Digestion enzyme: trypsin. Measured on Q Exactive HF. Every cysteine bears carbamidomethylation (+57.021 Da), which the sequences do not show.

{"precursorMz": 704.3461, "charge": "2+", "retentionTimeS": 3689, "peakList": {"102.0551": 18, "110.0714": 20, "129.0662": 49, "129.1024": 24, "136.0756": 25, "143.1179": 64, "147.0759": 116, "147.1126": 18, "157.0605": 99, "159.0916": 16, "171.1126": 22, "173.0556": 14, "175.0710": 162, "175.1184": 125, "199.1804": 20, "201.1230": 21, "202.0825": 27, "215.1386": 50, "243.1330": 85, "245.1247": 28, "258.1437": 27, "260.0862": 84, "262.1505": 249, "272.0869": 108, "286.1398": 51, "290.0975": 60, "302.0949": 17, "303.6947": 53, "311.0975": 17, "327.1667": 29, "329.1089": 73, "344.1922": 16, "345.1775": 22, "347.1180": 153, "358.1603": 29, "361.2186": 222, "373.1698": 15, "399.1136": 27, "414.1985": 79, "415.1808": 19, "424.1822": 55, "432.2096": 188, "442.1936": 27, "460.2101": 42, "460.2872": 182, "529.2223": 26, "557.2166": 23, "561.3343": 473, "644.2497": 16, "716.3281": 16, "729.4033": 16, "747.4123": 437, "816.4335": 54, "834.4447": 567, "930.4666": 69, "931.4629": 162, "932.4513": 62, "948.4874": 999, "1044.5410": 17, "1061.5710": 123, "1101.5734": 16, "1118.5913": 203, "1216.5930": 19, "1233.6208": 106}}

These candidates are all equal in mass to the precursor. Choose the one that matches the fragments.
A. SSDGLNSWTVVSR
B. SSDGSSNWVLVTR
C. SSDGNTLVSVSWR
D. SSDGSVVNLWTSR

SSDGLNSWTVVSR, option A.

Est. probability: 99%
Fragment ions: y8 948.49 | y7 834.44 | y5 561.33 | y6 747.41 | y2 262.15 | y3 361.22 | y10 1118.59 | y4 460.29 | b2 175.07 | y8-NH3 931.46 | b4 347.12 | y1 175.12 | y9 1061.57 | a2 147.08 | b3-H2O 272.09 | y11 1233.62 | b2-H2O 157.06 | SDG internal 260.09 | b4-H2O 329.11 | GL-CO internal 143.12 | b3 290.10 | y7-H2O 816.43 | DGL internal 286.14 | y2-NH3 245.12 | b5-H2O 442.19 | NS internal 202.08 | b6-NH3 557.22 | GL internal 171.11 | TV internal 201.12 | y11-NH3 1216.59 | y9-NH3 1044.54 | b7-NH3 644.25 | y10-NH3 1101.57 | y6-H2O 729.40 | y3-NH3 344.19 | W immonium 159.09 | SDGL internal 373.17 | DG internal 173.06